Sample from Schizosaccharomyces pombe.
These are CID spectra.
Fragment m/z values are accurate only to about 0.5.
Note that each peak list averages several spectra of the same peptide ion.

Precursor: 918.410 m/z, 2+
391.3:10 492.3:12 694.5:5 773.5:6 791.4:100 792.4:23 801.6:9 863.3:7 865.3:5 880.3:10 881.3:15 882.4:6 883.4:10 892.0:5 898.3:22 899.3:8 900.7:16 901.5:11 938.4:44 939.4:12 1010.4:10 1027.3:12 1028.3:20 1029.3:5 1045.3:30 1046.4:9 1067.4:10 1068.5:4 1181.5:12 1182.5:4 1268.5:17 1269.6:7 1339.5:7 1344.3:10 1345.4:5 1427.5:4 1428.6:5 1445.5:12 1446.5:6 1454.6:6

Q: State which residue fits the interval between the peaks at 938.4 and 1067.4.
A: The gap comes to 129.0. The residue that fits is glutamate (E), residue mass 129.0.

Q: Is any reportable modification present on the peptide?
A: No reportable modification.

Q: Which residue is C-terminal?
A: Lysine, K.

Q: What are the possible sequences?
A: SFFDASNEFPSDTPFK, probability 99%

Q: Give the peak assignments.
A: [(791.4, "y7"), (938.4, "y8"), (1045.3, "b9"), (792.4, "y7 isotope"), (898.3, "b8"), (1028.3, "b9-NH3"), (1268.5, "y11"), (881.3, "b8-NH3"), (1181.5, "y10"), (1027.3, "b9-H2O"), (1445.5, "b13"), (492.3, "y4"), (939.4, "y8 isotope"), (1067.4, "y9"), (880.3, "b8-H2O"), (391.3, "y3"), (1046.4, "b9 isotope"), (801.6, "y14²⁺"), (899.3, "b8 isotope"), (1339.5, "y12"), (1269.6, "y11 isotope"), (882.4, "b8-NH3 isotope"), (1454.6, "y13"), (1446.5, "b13 isotope"), (1428.6, "b13-NH3"), (1029.3, "b9-NH3 isotope"), (1427.5, "b13-H2O"), (1182.5, "y10 isotope"), (1068.5, "y9 isotope")]

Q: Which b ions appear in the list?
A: b8, b9 and b13.

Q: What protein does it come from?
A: Protein sey1 (sey1, Q9UTE0), residues 382 to 397.

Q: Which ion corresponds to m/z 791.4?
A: Assignment for m/z 791.4: y7, i.e. the last 7 residues (PSDTPFK), charge 1+.